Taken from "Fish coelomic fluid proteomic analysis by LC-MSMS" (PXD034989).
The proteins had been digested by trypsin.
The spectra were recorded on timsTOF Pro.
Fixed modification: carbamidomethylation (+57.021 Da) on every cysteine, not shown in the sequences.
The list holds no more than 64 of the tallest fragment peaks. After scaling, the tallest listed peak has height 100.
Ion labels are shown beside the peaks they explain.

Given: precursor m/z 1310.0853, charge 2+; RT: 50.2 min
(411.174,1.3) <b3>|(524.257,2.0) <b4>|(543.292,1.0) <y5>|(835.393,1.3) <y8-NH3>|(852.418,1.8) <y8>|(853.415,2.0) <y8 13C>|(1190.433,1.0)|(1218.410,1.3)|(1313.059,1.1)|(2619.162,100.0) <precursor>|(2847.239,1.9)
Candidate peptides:
1. WSHIPQCIDENNCIPPDNPNAK | 60%
Precursor neutral mass: 2618.156 Da